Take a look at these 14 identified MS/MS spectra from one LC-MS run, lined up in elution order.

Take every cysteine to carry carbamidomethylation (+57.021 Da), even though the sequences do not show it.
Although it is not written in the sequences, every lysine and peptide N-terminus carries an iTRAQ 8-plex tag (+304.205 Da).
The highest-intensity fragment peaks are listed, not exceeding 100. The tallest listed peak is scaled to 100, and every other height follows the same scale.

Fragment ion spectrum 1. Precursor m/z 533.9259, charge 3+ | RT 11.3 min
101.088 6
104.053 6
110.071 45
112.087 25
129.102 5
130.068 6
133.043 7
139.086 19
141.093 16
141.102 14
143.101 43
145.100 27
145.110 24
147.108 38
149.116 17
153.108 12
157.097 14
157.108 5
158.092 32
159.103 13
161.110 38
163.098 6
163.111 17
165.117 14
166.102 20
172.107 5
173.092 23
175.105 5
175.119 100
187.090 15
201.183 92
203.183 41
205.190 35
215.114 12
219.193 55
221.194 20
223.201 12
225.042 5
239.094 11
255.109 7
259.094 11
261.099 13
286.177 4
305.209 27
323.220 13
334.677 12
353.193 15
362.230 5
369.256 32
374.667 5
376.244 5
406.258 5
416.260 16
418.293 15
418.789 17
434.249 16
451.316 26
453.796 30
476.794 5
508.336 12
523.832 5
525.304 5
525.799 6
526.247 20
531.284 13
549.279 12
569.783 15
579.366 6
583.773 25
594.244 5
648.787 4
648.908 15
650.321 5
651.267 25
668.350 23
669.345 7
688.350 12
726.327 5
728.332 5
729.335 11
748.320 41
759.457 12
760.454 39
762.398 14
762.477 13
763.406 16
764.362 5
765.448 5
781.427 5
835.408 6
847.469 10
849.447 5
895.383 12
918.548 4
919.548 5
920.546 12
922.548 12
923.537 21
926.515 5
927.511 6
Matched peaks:
* 104.053 = immonium M
* 112.087 = immonium R-NH3
* 133.043 = immonium C(cam)
* 157.108 = y1-H2O
* 158.092 = y1-NH3
* 175.119 = y1
* 215.114 = y2-NH3
* 305.209 = whole tag
* 353.193 = b3^2
* 374.667 = y7^2
* 406.258 = a1
* 434.249 = b1
* 526.247 = y9^2
* 549.279 = b2
* 583.773 = b7^2
* 594.244 = y5
* 651.267 = y6
* 688.350 = b3-NH3
* 748.320 = y7
* 895.383 = y8
Peptide matches: {"EDRFPGCMAGR": "99%"}
Chemical formula: C59[13C]7H106N21[15N]O20S2
Intensity explained: 25%

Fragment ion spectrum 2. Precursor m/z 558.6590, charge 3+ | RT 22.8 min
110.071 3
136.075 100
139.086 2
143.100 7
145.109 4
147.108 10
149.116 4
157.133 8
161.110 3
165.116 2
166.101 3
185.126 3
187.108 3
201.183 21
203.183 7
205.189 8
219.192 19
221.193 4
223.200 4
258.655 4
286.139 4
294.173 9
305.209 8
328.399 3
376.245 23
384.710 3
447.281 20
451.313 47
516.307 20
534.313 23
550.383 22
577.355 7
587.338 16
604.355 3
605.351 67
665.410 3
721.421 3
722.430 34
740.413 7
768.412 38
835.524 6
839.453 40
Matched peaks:
* 136.075 = immonium Y
* 157.133 = int(AI-CO)
* 185.126 = int(AI)
* 286.139 = int(IGD)
* 305.209 = whole tag
* 376.245 = b1
* 447.281 = b2
* 451.313 = y1
* 516.307 = b3-H2O
* 534.313 = b3
* 550.383 = y2
* 577.355 = a4
* 587.338 = b4-H2O
* 605.351 = b4
* 665.410 = y3
* 722.430 = y4
* 740.413 = a5
* 768.412 = b5
* 835.524 = y5
* 839.453 = b6
Peptide matches: {"AASAYAIGDVK": "99%"}
Chemical formula: C61[13C]14H124N18[15N]2O22
Intensity explained: 79%

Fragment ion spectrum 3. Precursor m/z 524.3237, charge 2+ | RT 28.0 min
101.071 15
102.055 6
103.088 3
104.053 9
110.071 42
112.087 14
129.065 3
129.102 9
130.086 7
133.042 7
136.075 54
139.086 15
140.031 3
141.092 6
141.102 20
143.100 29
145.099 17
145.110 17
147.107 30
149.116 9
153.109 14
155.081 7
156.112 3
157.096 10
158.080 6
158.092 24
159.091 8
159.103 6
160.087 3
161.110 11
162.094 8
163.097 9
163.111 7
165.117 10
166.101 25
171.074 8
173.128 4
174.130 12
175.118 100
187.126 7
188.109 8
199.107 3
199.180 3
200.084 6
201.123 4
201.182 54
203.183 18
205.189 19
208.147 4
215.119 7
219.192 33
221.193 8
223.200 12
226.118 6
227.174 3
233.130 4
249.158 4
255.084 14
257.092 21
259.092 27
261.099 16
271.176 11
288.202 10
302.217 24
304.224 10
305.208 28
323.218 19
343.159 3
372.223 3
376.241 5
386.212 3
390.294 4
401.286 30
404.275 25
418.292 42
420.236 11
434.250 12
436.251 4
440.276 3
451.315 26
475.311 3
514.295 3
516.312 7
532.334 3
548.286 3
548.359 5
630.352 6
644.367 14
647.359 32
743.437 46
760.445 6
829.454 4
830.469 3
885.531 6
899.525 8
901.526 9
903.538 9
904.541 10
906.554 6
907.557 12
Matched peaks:
* 112.087 = immonium R-NH3
* 158.092 = y1-NH3
* 175.118 = y1
* 271.176 = y2-NH3
* 288.202 = y2
* 305.208 = whole tag
* 343.159 = int(GGDL)
* 390.294 = a1
* 401.286 = y3
* 418.292 = b1
* 475.311 = b2
* 516.312 = y4
* 532.334 = b3
* 630.352 = y6
* 647.359 = b4
* 760.445 = b5
Peptide matches: {"LGGDLLR": "99%"}
Chemical formula: C39[13C]7H82N13[15N]O13
Intensity explained: 24%

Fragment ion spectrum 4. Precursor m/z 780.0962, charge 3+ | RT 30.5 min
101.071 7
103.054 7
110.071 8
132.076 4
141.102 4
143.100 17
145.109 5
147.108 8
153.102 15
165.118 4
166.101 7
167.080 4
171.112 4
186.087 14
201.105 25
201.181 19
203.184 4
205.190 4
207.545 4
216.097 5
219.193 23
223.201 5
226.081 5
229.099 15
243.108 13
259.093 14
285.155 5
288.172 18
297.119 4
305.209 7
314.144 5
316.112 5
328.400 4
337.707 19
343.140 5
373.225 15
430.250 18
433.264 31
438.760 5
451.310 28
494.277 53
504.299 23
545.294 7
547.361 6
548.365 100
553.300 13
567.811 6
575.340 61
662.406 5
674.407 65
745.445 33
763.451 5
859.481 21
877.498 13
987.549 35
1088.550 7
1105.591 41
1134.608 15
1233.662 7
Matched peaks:
* 101.071 = immonium Q
* 171.112 = int(AV)
* 186.087 = int(AN)
* 201.105 = int(PM-CO)
* 216.097 = int(NT)
* 229.099 = int(PM)
* 243.108 = int(NQ)
* 285.155 = int(VAN)
* 305.209 = whole tag
* 314.144 = int(ANQ)
* 343.140 = int(PMN)
* 373.225 = y4-H2O^2
* 430.250 = y5-H2O^2
* 433.264 = b1
* 451.310 = y1
* 504.299 = b2
* 548.365 = y2
* 553.300 = y7^2
* 575.340 = b3
* 662.406 = y3
* 674.407 = b4
* 745.445 = b5
* 763.451 = y4
* 859.481 = b6
* 877.498 = y5
* 987.549 = b7
* 1088.550 = y7-NH3
* 1105.591 = y7
* 1134.608 = b8
* 1233.662 = b9
Peptide matches: {"QAAVANQFVPMNTNPK": "99%"}
Chemical formula: C89[13C]14H168N28[15N]2O29S
Intensity explained: 69%

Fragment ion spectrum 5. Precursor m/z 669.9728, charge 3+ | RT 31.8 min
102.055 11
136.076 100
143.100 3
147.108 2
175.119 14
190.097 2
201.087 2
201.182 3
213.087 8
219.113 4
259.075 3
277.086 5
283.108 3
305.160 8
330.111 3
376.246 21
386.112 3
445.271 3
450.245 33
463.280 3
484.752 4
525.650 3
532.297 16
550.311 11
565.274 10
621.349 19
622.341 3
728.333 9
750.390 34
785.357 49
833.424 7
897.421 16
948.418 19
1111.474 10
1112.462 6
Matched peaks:
* 102.055 = immonium E
* 136.076 = immonium Y
* 175.119 = y1
* 201.087 = int(AE)
* 219.113 = int(AF)
* 259.075 = int(EM[Oxidation]-H2O)
* 277.086 = int(EM[Oxidation])
* 305.160 = y2-NH3
* 376.246 = b1
* 445.271 = b2-H2O
* 450.245 = y4
* 463.280 = b2
* 532.297 = b3-H2O
* 550.311 = b3
* 565.274 = y5
* 621.349 = b4
* 728.333 = y6
* 750.390 = b5
* 785.357 = y7
* 833.424 = b6-CH4SO
* 897.421 = b6
* 948.418 = y8
* 1111.474 = y9
Peptide matches: {"ASSAEM[Oxidation]YYGYDGAFR": "99%"}
Chemical formula: C82[13C]7H126N21[15N]O29S
Intensity explained: 91%

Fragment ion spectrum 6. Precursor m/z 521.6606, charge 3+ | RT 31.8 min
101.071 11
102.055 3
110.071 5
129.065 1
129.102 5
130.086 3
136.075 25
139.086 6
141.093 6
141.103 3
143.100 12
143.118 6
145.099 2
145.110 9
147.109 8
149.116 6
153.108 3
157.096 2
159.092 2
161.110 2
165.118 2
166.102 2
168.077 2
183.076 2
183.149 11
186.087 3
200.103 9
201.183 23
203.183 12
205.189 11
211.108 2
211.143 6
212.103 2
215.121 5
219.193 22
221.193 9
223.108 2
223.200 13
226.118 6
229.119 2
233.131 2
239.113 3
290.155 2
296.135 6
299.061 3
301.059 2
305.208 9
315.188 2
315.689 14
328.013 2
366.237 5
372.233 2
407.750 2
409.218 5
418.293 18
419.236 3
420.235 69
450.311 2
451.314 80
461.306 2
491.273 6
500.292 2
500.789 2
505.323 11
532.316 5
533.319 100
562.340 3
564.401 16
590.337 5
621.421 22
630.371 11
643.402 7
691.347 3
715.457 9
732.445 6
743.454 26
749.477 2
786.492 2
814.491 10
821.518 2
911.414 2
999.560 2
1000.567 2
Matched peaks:
* 101.071 = immonium Q
* 183.149 = int(LP-CO)
* 186.087 = int(QG)
* 200.103 = int(AQ)
* 211.143 = int(LP)
* 305.208 = whole tag
* 420.235 = b1
* 451.314 = y1
* 505.323 = a2
* 533.319 = b2
* 564.401 = y2
* 621.421 = y3
* 630.371 = b3
* 715.457 = a4
* 732.445 = y4-NH3
* 743.454 = b4
* 749.477 = y4
* 786.492 = a5
* 814.491 = b5
* 999.560 = b7
* 1000.567 = b7 isotope
Peptide matches: {"DLPLAQGIK": "99%"}
Chemical formula: C57[13C]14H123N17[15N]2O19
Intensity explained: 55%

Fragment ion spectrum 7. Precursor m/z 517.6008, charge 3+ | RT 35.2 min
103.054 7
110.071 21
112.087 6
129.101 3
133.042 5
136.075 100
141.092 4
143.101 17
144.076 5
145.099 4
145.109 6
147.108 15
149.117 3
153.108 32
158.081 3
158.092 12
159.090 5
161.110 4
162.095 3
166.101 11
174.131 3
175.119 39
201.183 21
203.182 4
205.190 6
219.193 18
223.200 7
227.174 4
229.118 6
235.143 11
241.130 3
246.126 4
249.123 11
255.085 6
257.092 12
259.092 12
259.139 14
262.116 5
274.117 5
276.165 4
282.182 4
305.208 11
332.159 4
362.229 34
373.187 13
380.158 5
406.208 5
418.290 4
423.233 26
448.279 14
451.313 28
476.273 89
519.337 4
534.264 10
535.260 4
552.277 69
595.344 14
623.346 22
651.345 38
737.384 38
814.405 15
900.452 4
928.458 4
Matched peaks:
* 112.087 = immonium R-NH3
* 136.075 = immonium Y
* 158.092 = y1-NH3
* 175.119 = y1
* 229.118 = int(VE)
* 249.123 = int(FT)
* 259.139 = y2-NH3
* 262.116 = int(NF)
* 276.165 = y2
* 362.229 = b1
* 406.208 = y3-NH3
* 423.233 = y3
* 448.279 = a2
* 476.273 = b2
* 534.264 = y4-H2O
* 535.260 = y4-NH3
* 552.277 = y4
* 595.344 = a3
* 623.346 = b3
* 651.345 = y5
* 737.384 = b4
* 814.405 = y6
* 900.452 = b5
* 928.458 = y7
Peptide matches: {"GNFNYVEFTR": "99%"}
Chemical formula: C64[13C]7H103N18[15N]O20
Intensity explained: 63%

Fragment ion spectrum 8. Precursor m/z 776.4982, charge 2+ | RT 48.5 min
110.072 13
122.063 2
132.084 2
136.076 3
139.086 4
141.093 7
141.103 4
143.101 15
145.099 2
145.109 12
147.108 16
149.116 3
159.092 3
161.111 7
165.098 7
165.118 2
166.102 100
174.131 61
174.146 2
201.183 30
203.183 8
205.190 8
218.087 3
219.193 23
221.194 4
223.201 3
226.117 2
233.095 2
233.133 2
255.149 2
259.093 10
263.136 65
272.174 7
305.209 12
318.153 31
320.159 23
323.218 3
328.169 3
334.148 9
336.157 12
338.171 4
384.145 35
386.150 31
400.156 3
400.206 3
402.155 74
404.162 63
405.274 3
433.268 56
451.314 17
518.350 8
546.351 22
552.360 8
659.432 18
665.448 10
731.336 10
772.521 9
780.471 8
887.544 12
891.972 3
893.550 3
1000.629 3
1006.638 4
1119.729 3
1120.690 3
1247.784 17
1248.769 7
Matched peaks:
* 305.209 = whole tag
* 405.274 = a1
* 433.268 = b1
* 451.314 = y1
* 518.350 = a2
* 546.351 = b2
* 552.360 = y2
* 659.432 = b3
* 665.448 = y3
* 772.521 = b4
* 780.471 = y4
* 887.544 = b5
* 893.550 = y5
* 1000.629 = b6
* 1006.638 = y6
* 1119.729 = y7
Peptide matches: {"QILIDLTK": "99%"}
Chemical formula: C57[13C]14H126N16[15N]2O19
Intensity explained: 20%

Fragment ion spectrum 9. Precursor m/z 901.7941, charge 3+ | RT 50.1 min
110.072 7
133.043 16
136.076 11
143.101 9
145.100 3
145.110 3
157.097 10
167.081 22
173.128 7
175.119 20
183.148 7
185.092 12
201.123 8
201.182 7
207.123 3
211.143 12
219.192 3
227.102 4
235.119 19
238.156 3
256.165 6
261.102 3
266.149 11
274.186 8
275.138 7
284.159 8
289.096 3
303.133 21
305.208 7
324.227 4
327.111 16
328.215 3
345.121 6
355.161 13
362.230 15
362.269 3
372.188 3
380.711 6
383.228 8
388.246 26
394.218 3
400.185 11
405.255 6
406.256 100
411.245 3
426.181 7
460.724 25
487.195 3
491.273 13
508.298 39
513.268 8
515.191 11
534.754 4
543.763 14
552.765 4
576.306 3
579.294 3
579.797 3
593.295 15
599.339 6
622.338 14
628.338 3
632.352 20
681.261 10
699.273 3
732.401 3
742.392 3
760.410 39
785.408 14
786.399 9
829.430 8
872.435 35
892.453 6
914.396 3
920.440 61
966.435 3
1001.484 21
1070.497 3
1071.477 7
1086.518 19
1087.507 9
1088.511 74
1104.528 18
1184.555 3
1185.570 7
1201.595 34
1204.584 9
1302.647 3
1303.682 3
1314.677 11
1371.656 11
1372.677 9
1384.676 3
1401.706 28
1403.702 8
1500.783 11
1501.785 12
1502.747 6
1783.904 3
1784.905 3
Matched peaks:
* 110.072 = immonium H
* 133.043 = immonium C(cam)
* 136.076 = immonium Y
* 157.097 = int(PS-CO)
* 167.081 = int(PS-H2O)
* 173.128 = int(SL-CO)
* 175.119 = y1
* 185.092 = int(PS)
* 201.123 = int(SL)
* 207.123 = int(PH-CO)
* 227.102 = int(PE)
* 235.119 = int(PH)
* 261.102 = int(QC-CO)
* 266.149 = int(PSV-H2O)
* 274.186 = y2
* 284.159 = int(PSV)
* 289.096 = int(QC)
* 327.111 = int(CPS-H2O)
* 345.121 = int(CPS)
* 355.161 = int(PEQ)
* 383.228 = int(PSVV)
* 394.218 = y3-NH3
* 406.256 = b1
* 411.245 = y3
* 491.273 = y4-NH3
* 508.298 = y4
* 515.191 = int(PEQC)
* 622.338 = y5
* 632.352 = b3
* 699.273 = int(PEQCPS)
* 742.392 = b4-H2O
* 760.410 = b4
* 785.408 = y6
* 872.435 = y7
* 892.453 = y16^2
* 920.440 = b5
* 1001.484 = y8
* 1070.497 = y9-H2O
* 1071.477 = y9-NH3
* 1086.518 = b7-H2O
* 1087.507 = b7-NH3
* 1088.511 = y9
* 1104.528 = b7
* 1184.555 = y10-NH3
* 1185.570 = b8-H2O
* 1201.595 = y10
* 1302.647 = b9
* 1314.677 = y11
* 1372.677 = b10-NH3
* 1384.676 = y12-NH3
* 1401.706 = y12
* 1500.783 = y13
* 1501.785 = y13 isotope
* 1783.904 = y16
* 1784.905 = y16 isotope
Peptide matches: {"TPEQCPSVVSLLSESYNPHVR": "99%"}
Chemical formula: C110[13C]7H187N32[15N]O38S
Intensity explained: 72%

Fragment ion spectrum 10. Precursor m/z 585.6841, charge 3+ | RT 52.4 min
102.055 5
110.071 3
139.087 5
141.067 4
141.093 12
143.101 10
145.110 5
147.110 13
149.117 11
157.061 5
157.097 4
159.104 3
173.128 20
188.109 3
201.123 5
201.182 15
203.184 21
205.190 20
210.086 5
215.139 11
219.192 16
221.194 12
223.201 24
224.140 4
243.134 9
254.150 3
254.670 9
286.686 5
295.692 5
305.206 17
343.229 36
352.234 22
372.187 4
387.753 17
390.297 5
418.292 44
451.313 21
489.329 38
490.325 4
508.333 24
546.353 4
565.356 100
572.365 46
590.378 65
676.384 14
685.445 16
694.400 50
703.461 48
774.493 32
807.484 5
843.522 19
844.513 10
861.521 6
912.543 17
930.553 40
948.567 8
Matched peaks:
* 102.055 = immonium E
* 173.128 = int(SL-CO)
* 201.123 = int(SL)
* 254.670 = y2^2
* 390.297 = a1
* 418.292 = b1
* 451.313 = y1
* 489.329 = b2
* 490.325 = y2-H2O
* 508.333 = y2
* 565.356 = y3
* 572.365 = b3-H2O
* 590.378 = b3
* 676.384 = y4-H2O
* 685.445 = b4-H2O
* 694.400 = y4
* 703.461 = b4
* 774.493 = b5
* 807.484 = y5
* 843.522 = b6-H2O
* 861.521 = b6
* 930.553 = b7-H2O
* 948.567 = b7
Peptide matches: {"IATLASSLEGGK": "99%"}
Chemical formula: C63[13C]14H135N19[15N]2O24
Intensity explained: 64%

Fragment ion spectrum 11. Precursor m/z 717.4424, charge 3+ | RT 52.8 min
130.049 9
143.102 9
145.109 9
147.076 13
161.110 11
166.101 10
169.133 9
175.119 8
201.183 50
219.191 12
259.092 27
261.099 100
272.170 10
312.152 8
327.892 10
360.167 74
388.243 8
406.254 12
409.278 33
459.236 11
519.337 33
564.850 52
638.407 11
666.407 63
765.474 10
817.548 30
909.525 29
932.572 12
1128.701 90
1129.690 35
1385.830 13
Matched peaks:
* 175.119 = y1
* 272.170 = y2
* 312.152 = int(PVD)
* 406.254 = b1
* 409.278 = y4^2
* 519.337 = b2
* 564.850 = y7^2
* 638.407 = a3
* 666.407 = b3
* 765.474 = b4
* 817.548 = y4
* 909.525 = b6
* 932.572 = y5
* 1128.701 = y7
* 1385.830 = y10
Peptide matches: {"TLFVSGLPVDIKPR": "99%"}
Chemical formula: C86[13C]14H168N24[15N]2O25
Intensity explained: 51%

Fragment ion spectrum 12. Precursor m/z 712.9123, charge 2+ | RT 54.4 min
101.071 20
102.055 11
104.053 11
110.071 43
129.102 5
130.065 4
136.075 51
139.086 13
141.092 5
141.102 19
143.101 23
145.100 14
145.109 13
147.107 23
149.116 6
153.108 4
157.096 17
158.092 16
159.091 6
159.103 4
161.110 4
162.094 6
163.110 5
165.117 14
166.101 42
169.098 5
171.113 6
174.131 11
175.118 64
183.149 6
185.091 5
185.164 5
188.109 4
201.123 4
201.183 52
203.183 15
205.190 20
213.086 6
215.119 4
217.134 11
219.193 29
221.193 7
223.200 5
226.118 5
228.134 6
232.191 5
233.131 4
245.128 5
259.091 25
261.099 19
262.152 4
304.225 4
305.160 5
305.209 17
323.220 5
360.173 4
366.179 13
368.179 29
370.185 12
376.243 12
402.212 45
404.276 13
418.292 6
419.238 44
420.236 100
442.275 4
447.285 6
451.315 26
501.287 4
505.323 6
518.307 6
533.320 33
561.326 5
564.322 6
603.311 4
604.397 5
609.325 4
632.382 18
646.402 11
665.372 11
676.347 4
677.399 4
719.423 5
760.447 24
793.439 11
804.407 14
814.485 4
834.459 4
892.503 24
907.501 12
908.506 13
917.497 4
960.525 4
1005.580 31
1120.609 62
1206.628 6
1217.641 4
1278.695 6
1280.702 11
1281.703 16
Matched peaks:
* 101.071 = immonium Q
* 158.092 = y1-NH3
* 175.118 = y1
* 305.160 = y2-NH3
* 305.209 = whole tag
* 402.212 = y3-NH3
* 419.238 = y3
* 420.236 = b1
* 501.287 = y4-NH3
* 505.323 = a2
* 518.307 = y4
* 533.320 = b2
* 604.397 = a3
* 632.382 = b3
* 665.372 = y5
* 760.447 = b4
* 793.439 = y6
* 892.503 = y7
* 907.501 = b5
* 908.506 = b5 isotope
* 1005.580 = y8
Peptide matches: {"DIVQFVPFR": "99%"}
Chemical formula: C61[13C]7H105N16[15N]O16
Intensity explained: 35%

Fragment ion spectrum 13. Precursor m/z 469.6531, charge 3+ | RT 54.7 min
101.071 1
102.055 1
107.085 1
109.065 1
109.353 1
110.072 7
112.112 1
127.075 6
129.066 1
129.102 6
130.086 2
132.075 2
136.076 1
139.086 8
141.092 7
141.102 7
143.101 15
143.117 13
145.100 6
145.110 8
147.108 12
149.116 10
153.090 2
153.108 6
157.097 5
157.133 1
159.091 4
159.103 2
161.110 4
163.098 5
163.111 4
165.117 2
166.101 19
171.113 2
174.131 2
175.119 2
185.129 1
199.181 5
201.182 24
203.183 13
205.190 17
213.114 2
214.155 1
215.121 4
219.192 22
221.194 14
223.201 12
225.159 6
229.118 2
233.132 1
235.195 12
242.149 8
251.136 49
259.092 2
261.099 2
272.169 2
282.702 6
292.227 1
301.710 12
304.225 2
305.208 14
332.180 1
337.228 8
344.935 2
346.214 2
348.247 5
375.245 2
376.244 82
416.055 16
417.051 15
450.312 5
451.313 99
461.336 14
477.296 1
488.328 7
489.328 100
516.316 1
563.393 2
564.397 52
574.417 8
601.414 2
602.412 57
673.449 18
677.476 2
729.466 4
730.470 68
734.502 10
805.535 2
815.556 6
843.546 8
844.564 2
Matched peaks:
* 101.071 = int(AG-CO)
* 129.066 = int(AG)
* 242.149 = int(LAG)
* 282.702 = y2^2
* 305.208 = whole tag
* 376.244 = b1
* 451.313 = y1
* 461.336 = a2
* 489.328 = b2
* 564.397 = y2
* 574.417 = a3
* 602.412 = b3
* 673.449 = b4
* 677.476 = y3
* 730.470 = b5
* 734.502 = y4
* 805.535 = y5
* 815.556 = a6
* 843.546 = b6
Peptide matches: {"ALLAGLLK": "99%"}
Chemical formula: C52[13C]14H119N15[15N]2O15
Intensity explained: 55%

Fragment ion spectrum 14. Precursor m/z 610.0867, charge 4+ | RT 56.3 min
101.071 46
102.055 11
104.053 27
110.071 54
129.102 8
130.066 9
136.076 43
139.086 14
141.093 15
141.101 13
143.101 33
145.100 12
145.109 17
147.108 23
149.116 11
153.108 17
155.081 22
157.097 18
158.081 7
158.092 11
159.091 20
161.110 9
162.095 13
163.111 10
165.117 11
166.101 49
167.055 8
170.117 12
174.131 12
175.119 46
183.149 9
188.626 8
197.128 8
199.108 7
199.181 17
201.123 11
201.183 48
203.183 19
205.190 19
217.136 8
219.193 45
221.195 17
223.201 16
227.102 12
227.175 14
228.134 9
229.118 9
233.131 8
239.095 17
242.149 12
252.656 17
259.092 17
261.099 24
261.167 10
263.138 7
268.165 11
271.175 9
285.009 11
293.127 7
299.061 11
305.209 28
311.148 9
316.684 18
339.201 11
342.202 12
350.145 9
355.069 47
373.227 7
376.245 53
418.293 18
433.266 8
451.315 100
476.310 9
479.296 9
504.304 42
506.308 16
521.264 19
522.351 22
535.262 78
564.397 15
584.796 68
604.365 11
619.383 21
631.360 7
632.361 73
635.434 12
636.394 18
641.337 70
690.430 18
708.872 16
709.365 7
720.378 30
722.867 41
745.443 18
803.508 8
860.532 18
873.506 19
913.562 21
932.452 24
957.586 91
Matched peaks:
* 101.071 = immonium Q
* 102.055 = immonium E
* 305.209 = whole tag
* 376.245 = b1
* 451.315 = y1
* 476.310 = a2
* 504.304 = b2
* 604.365 = a3
* 632.361 = b3
* 745.443 = b4
Peptide matches: {"AQQLEEARLQEEEQK": "90%"}
Chemical formula: C89[13C]14H173N29[15N]2O36
Intensity explained: 18%

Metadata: Proteins were proteolysed with trypsin. The instrument was Q Exactive.